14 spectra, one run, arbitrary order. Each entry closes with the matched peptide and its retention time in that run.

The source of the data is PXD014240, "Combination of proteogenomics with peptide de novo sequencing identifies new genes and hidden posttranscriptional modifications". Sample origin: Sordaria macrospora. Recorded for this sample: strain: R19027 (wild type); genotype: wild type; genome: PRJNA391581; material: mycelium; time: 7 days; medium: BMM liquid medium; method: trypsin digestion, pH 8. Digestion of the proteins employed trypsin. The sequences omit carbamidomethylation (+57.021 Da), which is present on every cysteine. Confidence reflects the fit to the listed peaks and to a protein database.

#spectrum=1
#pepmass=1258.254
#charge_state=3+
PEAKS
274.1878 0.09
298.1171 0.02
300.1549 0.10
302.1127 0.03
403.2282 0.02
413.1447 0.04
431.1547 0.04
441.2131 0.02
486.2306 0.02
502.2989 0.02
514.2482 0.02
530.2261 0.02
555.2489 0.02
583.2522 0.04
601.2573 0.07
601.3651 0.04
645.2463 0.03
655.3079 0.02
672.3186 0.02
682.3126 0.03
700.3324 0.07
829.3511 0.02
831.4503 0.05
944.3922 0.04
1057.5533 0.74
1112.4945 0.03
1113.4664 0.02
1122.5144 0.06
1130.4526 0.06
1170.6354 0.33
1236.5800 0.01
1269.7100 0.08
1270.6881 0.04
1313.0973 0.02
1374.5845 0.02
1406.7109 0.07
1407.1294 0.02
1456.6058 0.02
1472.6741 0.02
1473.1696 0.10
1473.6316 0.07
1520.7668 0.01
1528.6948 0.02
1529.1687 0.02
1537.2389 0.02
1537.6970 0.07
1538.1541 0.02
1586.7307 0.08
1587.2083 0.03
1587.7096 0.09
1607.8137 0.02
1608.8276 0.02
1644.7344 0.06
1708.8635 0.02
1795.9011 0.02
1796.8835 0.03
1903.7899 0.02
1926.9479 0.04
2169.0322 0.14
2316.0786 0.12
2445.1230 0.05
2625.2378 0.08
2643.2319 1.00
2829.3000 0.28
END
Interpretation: GLEWDVEDWPTEFGGQMSTSNHVLPETEVVEVR, 99%
Matched peaks:
y_2+ 274.1878
y_3+ 403.2282
y_4+ 502.2989
y_5+ 601.3651
y_7+ 831.4503
y_9+ 1057.5533
y_10+ 1170.6354
y_11+ 1269.7100
y_13+ 1520.7668
y_14+ 1607.8137
y_15+ 1708.8635
y_16+ 1795.9011
y_17+ 1926.9479
y_20+ 2169.0322
y_21+ 2316.0786
y_22+ 2445.1230
y_24+ 2643.2319
y_25+ 2829.3000
y_26++ 1472.6741
y_27++ 1537.2389
y_28++ 1586.7307
b_3+ 300.1549
b_4+ 486.2306
b_5+ 601.2573
b_6+ 700.3324
b_7+ 829.3511
b_8+ 944.3922
b_9+ 1130.4526
b_25++ 1407.1294
y_24-H2O+ 2625.2378
y_27-NH3++ 1528.6948
b_5-H2O+ 583.2522
b_6-H2O+ 682.3126
internal-WD 302.1127
internal-EWD-H2O 413.1447
internal-EWD 431.1547
y_14+ 13C 1608.8276
RT: 92.1 min

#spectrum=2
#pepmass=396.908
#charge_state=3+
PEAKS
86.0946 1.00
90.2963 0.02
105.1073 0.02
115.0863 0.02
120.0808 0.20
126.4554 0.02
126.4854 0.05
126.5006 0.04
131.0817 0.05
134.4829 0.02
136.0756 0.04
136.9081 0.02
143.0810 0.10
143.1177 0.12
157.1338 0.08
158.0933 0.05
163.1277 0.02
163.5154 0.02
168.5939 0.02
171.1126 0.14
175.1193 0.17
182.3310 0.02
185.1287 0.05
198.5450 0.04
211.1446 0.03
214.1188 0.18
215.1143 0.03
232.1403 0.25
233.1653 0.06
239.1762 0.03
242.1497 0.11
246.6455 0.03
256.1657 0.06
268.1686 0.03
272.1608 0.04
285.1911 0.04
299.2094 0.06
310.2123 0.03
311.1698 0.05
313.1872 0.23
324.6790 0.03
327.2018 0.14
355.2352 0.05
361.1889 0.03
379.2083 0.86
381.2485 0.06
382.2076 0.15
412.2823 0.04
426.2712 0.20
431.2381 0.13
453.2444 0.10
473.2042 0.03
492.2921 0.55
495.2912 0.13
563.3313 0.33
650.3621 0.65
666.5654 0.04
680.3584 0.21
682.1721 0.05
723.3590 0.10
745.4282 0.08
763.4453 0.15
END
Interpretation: VAAALLSALFGR, 99%
Matched peaks:
y_1+ 175.1193
y_2+ 232.1403
y_3+ 379.2083
y_4+ 492.2921
y_5+ 563.3313
y_6+ 650.3621
y_7+ 763.4453
b_2+ 171.1126
b_3+ 242.1497
b_4+ 313.1872
b_5+ 426.2712
y_1-NH3+ 158.0933
y_2-NH3+ 215.1143
y_7-H2O+ 745.4282
a_2+ 143.1177
a_4+ 285.1911
internal-AA-CO 115.0863
internal-AA 143.0810
internal-AL-CO 157.1338
internal-AL 185.1287
internal-AAA 214.1188
internal-AAL 256.1657
internal-LSA 272.1608
internal-AAAL 327.2018
immonium L/I 86.0946
immonium F 120.0808
RT: 86.8 min

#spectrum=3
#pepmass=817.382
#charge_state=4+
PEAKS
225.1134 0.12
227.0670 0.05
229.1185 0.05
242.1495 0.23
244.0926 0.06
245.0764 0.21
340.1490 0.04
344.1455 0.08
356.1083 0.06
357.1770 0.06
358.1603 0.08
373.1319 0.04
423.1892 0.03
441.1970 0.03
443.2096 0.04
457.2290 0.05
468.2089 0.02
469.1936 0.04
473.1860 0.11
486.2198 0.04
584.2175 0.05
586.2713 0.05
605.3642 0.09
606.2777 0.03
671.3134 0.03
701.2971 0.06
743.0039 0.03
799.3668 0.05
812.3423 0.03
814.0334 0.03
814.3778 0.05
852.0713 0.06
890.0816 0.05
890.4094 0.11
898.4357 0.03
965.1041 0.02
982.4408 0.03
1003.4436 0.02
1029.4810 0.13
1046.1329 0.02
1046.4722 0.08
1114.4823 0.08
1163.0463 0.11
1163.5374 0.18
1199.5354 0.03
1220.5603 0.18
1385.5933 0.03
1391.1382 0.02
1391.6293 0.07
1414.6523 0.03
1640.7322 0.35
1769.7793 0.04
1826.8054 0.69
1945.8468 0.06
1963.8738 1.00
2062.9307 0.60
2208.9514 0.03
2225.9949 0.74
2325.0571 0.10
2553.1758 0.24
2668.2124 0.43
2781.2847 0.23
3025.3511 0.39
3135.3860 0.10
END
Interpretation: IQDELDLDVYVHGEPERNDMVQYFGER, 99%
Matched peaks:
y_5+ 671.3134
y_6+ 799.3668
y_7+ 898.4357
y_8+ 1029.4810
y_11+ 1414.6523
y_13+ 1640.7322
y_14+ 1769.7793
y_15+ 1826.8054
y_16+ 1963.8738
y_16++ 982.4408
y_17+ 2062.9307
y_18+ 2225.9949
y_19+ 2325.0571
y_19++ 1163.0463
y_20++ 1220.5603
y_20+++ 814.0334
y_21+ 2553.1758
y_22+ 2668.2124
y_22+++ 890.0816
y_23+ 2781.2847
y_23++ 1391.1382
y_25+ 3025.3511
b_2+ 242.1495
b_3+ 357.1770
b_4+ 486.2198
y_16-H2O+ 1945.8468
y_18-NH3+ 2208.9514
y_26-H2O+ 3135.3860
b_3-NH3+ 340.1490
b_4-H2O+ 468.2089
b_4-NH3+ 469.1936
internal-DE-H2O 227.0670
internal-LD 229.1185
internal-QD 244.0926
internal-DE 245.0764
internal-DLD 344.1455
internal-DEL 358.1603
internal-QDE 373.1319
internal-DLDV 443.2096
internal-LDLD 457.2290
internal-DELD 473.1860
y_22+++ 13C 890.4094
y_23++ 13C 1391.6293
RT: 70.9 min

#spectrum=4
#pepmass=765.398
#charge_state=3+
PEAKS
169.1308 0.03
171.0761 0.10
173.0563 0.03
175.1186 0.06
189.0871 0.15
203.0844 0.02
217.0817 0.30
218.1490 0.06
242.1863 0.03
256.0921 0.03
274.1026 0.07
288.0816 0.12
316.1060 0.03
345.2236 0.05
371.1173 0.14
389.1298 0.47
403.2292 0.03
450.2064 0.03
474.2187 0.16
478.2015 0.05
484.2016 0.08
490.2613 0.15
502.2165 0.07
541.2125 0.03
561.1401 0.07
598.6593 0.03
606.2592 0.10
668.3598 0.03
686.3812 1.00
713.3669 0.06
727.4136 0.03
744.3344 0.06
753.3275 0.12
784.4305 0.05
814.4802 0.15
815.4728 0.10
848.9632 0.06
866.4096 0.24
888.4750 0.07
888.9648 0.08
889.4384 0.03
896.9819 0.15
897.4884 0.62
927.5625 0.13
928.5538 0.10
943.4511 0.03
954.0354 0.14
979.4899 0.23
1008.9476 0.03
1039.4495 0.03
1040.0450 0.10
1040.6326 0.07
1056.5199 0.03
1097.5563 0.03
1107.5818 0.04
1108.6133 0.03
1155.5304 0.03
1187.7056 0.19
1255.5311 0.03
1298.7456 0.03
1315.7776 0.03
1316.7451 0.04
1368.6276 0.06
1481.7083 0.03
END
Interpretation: TDGDLPENHQFILKPVSGQAK, 99%
Matched peaks:
y_2+ 218.1490
y_4+ 403.2292
y_5+ 490.2613
y_7+ 686.3812
y_8+ 814.4802
y_9+ 927.5625
y_10+ 1040.6326
y_11+ 1187.7056
y_12+ 1315.7776
y_16++ 896.9819
b_2+ 217.0817
b_3+ 274.1026
b_4+ 389.1298
b_5+ 502.2165
y_12-NH3+ 1298.7456
y_16-NH3++ 888.4750
b_3-H2O+ 256.0921
b_4-H2O+ 371.1173
b_5-H2O+ 484.2016
a_2+ 189.0871
a_5+ 474.2187
internal-DG 173.0563
internal-LK 242.1863
internal-DGD 288.0816
internal-PENH 478.2015
internal-PENHQ 606.2592
internal-PENHQF 753.3275
RT: 40.1 min

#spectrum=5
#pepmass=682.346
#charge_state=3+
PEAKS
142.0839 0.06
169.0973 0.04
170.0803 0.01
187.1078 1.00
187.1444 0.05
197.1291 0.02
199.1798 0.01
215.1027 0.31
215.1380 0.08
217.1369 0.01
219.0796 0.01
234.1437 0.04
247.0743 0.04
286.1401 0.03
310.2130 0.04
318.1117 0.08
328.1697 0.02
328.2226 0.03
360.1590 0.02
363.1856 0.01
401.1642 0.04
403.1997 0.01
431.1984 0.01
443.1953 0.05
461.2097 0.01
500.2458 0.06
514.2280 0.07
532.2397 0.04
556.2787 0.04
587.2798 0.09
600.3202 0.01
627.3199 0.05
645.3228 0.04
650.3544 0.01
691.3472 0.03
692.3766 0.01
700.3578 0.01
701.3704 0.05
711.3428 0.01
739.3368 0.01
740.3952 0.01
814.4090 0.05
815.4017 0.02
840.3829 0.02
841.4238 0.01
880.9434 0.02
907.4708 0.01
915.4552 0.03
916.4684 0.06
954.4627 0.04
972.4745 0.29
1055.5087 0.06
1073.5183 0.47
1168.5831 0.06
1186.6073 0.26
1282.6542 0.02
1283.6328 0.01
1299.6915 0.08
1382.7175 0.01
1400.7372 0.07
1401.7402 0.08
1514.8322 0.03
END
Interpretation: DVADMLTLLTGTNLSHESK, 99%
Matched peaks:
y_2+ 234.1437
y_3+ 363.1856
y_4+ 500.2458
y_5+ 587.2798
y_6+ 700.3578
y_7+ 814.4090
y_8+ 915.4552
y_9+ 972.4745
y_10+ 1073.5183
y_11+ 1186.6073
y_12+ 1299.6915
y_12++ 650.3544
y_13+ 1400.7372
b_2+ 215.1027
b_3+ 286.1401
b_4+ 401.1642
y_9-H2O+ 954.4627
y_10-H2O+ 1055.5087
y_11-H2O+ 1168.5831
y_12-NH3+ 1282.6542
y_13-H2O+ 1382.7175
b_8-H2O+ 841.4238
a_2+ 187.1078
internal-LT-CO 187.1444
internal-LT-H2O 197.1291
internal-LT 215.1380
internal-DM-CO 219.0796
internal-DM 247.0743
internal-LTL-H2O 310.2130
internal-ADM 318.1117
internal-LTL 328.2226
internal-DML 360.1590
internal-ADML 431.1984
internal-DMLT 461.2097
y_13+ 13C 1401.7402
RT: 90.4 min

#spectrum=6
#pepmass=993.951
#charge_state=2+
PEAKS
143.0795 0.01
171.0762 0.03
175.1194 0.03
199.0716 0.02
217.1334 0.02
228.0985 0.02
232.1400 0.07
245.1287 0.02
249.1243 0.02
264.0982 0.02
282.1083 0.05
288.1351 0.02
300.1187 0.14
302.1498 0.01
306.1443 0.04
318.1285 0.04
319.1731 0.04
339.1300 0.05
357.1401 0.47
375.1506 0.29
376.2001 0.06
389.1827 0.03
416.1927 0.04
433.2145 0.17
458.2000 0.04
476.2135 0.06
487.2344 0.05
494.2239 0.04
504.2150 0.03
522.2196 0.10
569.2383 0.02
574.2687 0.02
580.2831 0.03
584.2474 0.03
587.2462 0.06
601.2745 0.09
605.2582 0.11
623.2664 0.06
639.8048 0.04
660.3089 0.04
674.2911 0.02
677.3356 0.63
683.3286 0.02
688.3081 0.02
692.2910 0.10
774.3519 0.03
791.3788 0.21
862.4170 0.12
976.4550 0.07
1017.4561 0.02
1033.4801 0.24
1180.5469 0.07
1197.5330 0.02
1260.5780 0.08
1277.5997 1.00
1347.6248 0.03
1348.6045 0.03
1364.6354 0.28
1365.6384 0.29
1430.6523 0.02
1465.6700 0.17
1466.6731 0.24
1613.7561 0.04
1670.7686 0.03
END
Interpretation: [+42.0106]-SSTGFTSPFGNANPFGGSGR, 99%
Matched peaks:
y_1+ 175.1194
y_2+ 232.1400
y_3+ 319.1731
y_5+ 433.2145
y_6+ 580.2831
y_7+ 677.3356
y_8+ 791.3788
y_9+ 862.4170
y_10+ 976.4550
y_11+ 1033.4801
y_12+ 1180.5469
y_13+ 1277.5997
y_14+ 1364.6354
y_15+ 1465.6700
b_3+ 318.1285
b_4+ 375.1506
b_5+ 522.2196
b_6+ 623.2664
y_5-NH3+ 416.1927
y_7-NH3+ 660.3089
y_8-NH3+ 774.3519
y_13-NH3+ 1260.5780
b_2-H2O+ 199.0716
b_3-H2O+ 300.1187
b_4-H2O+ 357.1401
b_6-H2O+ 605.2582
b_7-H2O+ 692.2910
a_5+ 494.2239
internal-PF-CO 217.1334
internal-PF 245.1287
internal-FT 249.1243
internal-TGF-H2O 288.1351
internal-PFG 302.1498
internal-TGF 306.1443
internal-SPFG 389.1827
internal-PFGNAN 601.2745
y_14+ 13C 1365.6384
y_15+ 13C 1466.6731
RT: 85.4 min

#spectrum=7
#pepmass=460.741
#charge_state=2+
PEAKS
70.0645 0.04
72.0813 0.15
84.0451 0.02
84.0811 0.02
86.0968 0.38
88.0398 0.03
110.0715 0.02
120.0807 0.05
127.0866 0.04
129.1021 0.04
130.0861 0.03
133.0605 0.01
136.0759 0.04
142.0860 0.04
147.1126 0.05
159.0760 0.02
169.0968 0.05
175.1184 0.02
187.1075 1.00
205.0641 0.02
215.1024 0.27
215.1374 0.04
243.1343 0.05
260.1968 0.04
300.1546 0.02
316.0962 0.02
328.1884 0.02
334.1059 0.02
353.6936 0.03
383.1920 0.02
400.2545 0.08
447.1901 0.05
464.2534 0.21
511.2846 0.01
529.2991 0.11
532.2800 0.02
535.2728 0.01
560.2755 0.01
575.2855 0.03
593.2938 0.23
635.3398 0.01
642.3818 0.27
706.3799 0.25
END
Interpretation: DVLEGM[+15.9949]IK, 99%
Matched peaks:
y_1+ 147.1126
y_2+ 260.1968
y_4+ 464.2534
y_5+ 593.2938
y_6+ 706.3799
y_6++ 353.6936
b_2+ 215.1024
b_3+ 328.1884
y_1-H2O+ 129.1021
y_1-NH3+ 130.0861
y_4-CH4SO+ 400.2545
y_5-CH4SO+ 529.2991
y_5-H2O+ 575.2855
y_6-CH4SO+ 642.3818
a_1+ 88.0398
a_2+ 187.1075
internal-GM[+15.9949] 205.0641
internal-LE-CO 215.1374
internal-LE 243.1343
internal-LEG 300.1546
internal-EGM[+15.9949]-H2O 316.0962
internal-EGM[+15.9949] 334.1059
internal-LEGM[+15.9949] 447.1901
immonium V 72.0813
immonium E-H2O 84.0451
immonium K-NH3 84.0811
immonium L/I 86.0968
RT: 46.4 min

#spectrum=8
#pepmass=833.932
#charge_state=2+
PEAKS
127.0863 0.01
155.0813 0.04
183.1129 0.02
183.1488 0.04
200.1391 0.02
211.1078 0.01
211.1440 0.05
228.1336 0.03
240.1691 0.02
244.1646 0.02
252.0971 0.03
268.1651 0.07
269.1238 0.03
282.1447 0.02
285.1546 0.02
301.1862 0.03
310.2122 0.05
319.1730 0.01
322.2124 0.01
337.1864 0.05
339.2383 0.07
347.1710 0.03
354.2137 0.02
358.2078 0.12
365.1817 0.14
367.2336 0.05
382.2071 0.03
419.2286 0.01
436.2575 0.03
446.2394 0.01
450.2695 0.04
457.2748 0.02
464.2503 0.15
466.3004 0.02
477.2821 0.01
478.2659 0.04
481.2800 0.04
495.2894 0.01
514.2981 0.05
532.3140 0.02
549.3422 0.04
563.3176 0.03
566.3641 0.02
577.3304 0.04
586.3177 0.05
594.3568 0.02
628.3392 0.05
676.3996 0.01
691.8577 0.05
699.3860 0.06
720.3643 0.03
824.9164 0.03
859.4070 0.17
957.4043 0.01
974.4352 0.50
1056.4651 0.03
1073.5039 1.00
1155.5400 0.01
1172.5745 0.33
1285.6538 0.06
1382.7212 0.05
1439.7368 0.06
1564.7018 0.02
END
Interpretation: INGPLVVDCANGVGGPK, 98%
Matched peaks:
y_2+ 244.1646
y_3+ 301.1862
y_4+ 358.2078
y_5+ 457.2748
y_6+ 514.2981
y_7+ 628.3392
y_9+ 859.4070
y_10+ 974.4352
y_11+ 1073.5039
y_12+ 1172.5745
y_13+ 1285.6538
y_14+ 1382.7212
y_14++ 691.8577
y_15+ 1439.7368
y_15++ 720.3643
b_2+ 228.1336
b_3+ 285.1546
b_4+ 382.2071
b_5+ 495.2894
b_6+ 594.3568
y_10-NH3+ 957.4043
y_11-NH3+ 1056.4651
y_12-NH3+ 1155.5400
b_2-NH3+ 211.1078
b_4-NH3+ 365.1817
b_5-H2O+ 477.2821
b_5-NH3+ 478.2659
b_6-NH3+ 577.3304
b_7-NH3+ 676.3996
a_2+ 200.1391
a_4+ 354.2137
a_6+ 566.3641
p-H2O++ 824.9164
internal-GP-CO 127.0863
internal-GP 155.0813
internal-PL-CO 183.1488
internal-PL 211.1440
internal-GPL 268.1651
internal-NGP 269.1238
internal-PLV 310.2122
internal-GPLV 367.2336
RT: 47.2 min

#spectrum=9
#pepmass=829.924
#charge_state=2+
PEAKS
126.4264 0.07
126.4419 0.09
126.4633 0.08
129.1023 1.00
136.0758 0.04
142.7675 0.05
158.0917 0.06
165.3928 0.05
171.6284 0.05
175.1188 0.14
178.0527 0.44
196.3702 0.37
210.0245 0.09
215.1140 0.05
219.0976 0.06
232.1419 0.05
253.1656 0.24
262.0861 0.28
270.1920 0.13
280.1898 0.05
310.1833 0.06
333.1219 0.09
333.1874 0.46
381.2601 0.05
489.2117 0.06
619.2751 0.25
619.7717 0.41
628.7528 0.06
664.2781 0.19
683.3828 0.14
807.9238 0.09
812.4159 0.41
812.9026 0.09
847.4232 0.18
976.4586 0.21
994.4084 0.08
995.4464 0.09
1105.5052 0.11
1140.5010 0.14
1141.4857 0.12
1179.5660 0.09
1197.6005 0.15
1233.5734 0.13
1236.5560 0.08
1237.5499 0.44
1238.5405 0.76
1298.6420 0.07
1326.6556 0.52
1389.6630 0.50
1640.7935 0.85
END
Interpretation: IRGVQEESNLAETGR, 99%
Matched peaks:
y_1+ 175.1188
y_2+ 232.1419
y_3+ 333.1874
y_8+ 847.4232
y_9+ 976.4586
y_10+ 1105.5052
y_11+ 1233.5734
y_13+ 1389.6630
b_2+ 270.1920
b_6+ 683.3828
b_7+ 812.4159
b_11+ 1197.6005
b_12+ 1326.6556
y_1-NH3+ 158.0917
y_2-NH3+ 215.1140
b_2-NH3+ 253.1656
b_3-NH3+ 310.1833
RT: 19.1 min

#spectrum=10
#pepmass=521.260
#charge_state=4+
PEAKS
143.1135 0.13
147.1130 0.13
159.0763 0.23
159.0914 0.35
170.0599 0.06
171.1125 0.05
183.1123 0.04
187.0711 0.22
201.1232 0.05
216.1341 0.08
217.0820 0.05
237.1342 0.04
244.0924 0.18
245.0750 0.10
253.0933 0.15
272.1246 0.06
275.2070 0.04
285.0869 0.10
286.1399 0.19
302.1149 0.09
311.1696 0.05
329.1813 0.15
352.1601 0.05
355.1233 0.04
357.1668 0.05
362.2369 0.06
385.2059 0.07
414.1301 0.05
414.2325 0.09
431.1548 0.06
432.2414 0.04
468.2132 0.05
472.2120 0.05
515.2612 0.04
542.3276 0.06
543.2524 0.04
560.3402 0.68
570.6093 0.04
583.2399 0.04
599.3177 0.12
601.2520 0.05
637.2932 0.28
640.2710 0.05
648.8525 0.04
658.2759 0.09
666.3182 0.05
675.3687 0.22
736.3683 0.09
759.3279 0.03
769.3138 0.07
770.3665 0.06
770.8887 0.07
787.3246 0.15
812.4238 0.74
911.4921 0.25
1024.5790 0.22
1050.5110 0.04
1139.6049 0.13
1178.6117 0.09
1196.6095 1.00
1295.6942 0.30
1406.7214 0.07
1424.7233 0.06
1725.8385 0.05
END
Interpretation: GEGLWDEVGDLVHDPTSKK, 99%
Matched peaks:
y_1+ 147.1130
y_2+ 275.2070
y_3+ 362.2369
y_5+ 560.3402
y_6+ 675.3687
y_7+ 812.4238
y_8+ 911.4921
y_9+ 1024.5790
y_10+ 1139.6049
y_12+ 1295.6942
y_13+ 1424.7233
y_15+ 1725.8385
b_2+ 187.0711
b_3+ 244.0924
b_5+ 543.2524
b_6+ 658.2759
b_7+ 787.3246
y_5-H2O+ 542.3276
y_6-H2O++ 329.1813
y_11-H2O+ 1178.6117
y_13-H2O+ 1406.7214
b_6-H2O+ 640.2710
b_7-H2O+ 769.3138
a_2+ 159.0763
a_5+ 515.2612
a_7+ 759.3279
internal-GL 171.1125
internal-SK 216.1341
internal-DE-CO 217.0820
internal-VH 237.1342
internal-DE 245.0750
internal-HD 253.0933
internal-VGD 272.1246
internal-EVG 286.1399
internal-WD 302.1149
internal-VHD 352.1601
internal-VGDL 385.2059
internal-PTSK 414.2325
internal-WDE 431.1548
immonium W 159.0914
RT: 61.9 min

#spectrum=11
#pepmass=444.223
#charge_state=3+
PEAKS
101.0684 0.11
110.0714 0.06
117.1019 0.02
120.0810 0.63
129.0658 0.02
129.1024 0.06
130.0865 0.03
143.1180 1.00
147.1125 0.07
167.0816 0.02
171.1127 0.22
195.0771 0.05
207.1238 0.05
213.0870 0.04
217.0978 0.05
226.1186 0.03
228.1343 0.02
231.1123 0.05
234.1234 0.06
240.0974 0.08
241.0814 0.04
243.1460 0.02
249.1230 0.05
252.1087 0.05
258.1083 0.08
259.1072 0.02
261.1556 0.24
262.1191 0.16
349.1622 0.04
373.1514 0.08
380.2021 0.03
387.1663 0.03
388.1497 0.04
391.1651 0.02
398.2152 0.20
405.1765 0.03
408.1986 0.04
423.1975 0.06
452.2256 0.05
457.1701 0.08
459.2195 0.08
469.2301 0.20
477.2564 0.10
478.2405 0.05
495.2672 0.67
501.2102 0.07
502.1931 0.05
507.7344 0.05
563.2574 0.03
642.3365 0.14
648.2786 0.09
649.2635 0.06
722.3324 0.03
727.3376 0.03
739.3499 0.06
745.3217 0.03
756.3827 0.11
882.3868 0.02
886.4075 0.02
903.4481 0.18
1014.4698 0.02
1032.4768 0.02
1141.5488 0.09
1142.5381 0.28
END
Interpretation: AVQEFNFPHNK, 99%
Matched peaks:
y_1+ 147.1125
y_2+ 261.1556
y_3+ 398.2152
y_4+ 495.2672
y_5+ 642.3365
y_6+ 756.3827
y_7+ 903.4481
y_7++ 452.2256
b_2+ 171.1127
y_1-H2O+ 129.1024
y_1-NH3+ 130.0865
y_2-H2O+ 243.1460
y_3-H2O+ 380.2021
y_4-H2O+ 477.2564
y_4-NH3+ 478.2405
y_6-NH3+ 739.3499
y_8-H2O+ 1014.4698
y_9-H2O+ 1142.5381
a_2+ 143.1180
internal-VQ 228.1343
internal-FN-CO 234.1234
internal-QE-H2O 240.0974
internal-HN 252.1087
internal-QE 258.1083
internal-FN 262.1191
internal-PHN 349.1622
internal-QEF-H2O 387.1663
internal-QEF 405.1765
immonium H 110.0714
immonium F 120.0810
RT: 26.2 min

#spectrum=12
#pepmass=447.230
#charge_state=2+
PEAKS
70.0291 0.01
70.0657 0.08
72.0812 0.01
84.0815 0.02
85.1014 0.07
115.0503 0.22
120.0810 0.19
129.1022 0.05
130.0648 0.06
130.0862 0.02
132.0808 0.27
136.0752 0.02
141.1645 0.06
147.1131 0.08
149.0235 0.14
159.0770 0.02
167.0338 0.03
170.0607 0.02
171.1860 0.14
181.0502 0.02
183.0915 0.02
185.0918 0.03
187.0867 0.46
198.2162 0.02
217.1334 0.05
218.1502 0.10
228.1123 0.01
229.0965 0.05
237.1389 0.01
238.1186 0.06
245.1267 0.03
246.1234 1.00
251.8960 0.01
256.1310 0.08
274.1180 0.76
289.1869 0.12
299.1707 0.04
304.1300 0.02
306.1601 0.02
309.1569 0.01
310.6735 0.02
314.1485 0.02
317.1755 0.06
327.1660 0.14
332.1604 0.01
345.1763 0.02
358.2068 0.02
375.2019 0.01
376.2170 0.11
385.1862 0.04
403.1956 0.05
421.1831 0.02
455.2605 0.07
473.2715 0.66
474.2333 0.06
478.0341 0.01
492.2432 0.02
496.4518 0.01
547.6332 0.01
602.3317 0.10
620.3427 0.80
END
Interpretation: SWFPSAAK, 99%
Matched peaks:
y_1+ 147.1131
y_2+ 218.1502
y_3+ 289.1869
y_4+ 376.2170
y_5+ 473.2715
y_5++ 237.1389
y_6+ 620.3427
y_6++ 310.6735
b_2+ 274.1180
b_3+ 421.1831
y_1-H2O+ 129.1022
y_1-NH3+ 130.0862
y_4-H2O+ 358.2068
y_5-H2O+ 455.2605
y_6-H2O+ 602.3317
a_2+ 246.1234
internal-SA 159.0770
internal-PS 185.0918
internal-FP-CO 217.1334
internal-PSA-H2O 238.1186
internal-FP 245.1267
internal-PSA 256.1310
internal-FPS-H2O 314.1485
internal-PSAA 327.1660
internal-FPS 332.1604
internal-FPSA 403.1956
immonium P 70.0657
immonium K-NH3 84.0815
immonium F 120.0810
RT: 35.9 min

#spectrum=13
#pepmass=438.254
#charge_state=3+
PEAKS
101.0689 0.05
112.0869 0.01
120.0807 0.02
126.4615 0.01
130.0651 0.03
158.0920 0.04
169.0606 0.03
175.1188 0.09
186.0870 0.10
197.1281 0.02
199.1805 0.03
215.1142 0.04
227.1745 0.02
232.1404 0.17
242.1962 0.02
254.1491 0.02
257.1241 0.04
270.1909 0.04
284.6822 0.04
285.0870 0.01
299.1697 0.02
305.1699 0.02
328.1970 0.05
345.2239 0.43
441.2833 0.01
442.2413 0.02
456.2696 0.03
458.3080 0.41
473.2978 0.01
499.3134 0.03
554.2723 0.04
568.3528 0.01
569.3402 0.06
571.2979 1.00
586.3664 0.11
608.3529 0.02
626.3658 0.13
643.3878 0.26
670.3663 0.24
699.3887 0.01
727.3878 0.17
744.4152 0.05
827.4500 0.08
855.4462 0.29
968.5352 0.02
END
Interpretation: RIWDVGQILGR, 99%
Matched peaks:
y_1+ 175.1188
y_2+ 232.1404
y_3+ 345.2239
y_4+ 458.3080
y_5+ 586.3664
y_6+ 643.3878
b_2+ 270.1909
b_3+ 456.2696
b_4+ 571.2979
b_5+ 670.3663
b_6+ 727.3878
b_7+ 855.4462
b_8+ 968.5352
y_1-NH3+ 158.0920
y_2-NH3+ 215.1142
y_3-NH3+ 328.1970
y_4-NH3+ 441.2833
y_5-NH3+ 569.3402
y_6-NH3+ 626.3658
b_4-NH3+ 554.2723
a_2+ 242.1962
a_6+ 699.3887
a_7+ 827.4500
internal-GQ 186.0870
internal-IL-CO 199.1805
internal-IL 227.1745
internal-GQI 299.1697
immonium R-NH3 112.0869
RT: 58.1 min

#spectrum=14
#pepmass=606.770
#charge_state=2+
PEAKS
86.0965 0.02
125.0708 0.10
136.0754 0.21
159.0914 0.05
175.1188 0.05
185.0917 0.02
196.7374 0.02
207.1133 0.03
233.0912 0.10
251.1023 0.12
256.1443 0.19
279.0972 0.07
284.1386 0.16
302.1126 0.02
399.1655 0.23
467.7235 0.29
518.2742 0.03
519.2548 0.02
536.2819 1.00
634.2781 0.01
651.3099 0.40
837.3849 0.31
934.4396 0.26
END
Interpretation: YDPWDPTYR, 99%
Matched peaks:
y_1+ 175.1188
y_4+ 536.2819
y_5+ 651.3099
y_6+ 837.3849
y_7+ 934.4396
y_7++ 467.7235
b_2+ 279.0972
y_4-H2O+ 518.2742
y_4-NH3+ 519.2548
y_5-NH3+ 634.2781
a_2+ 251.1023
internal-PW-CO 256.1443
internal-PW 284.1386
internal-WD 302.1126
internal-DPW 399.1655
immonium Y 136.0754
immonium W 159.0914
RT: 46.1 min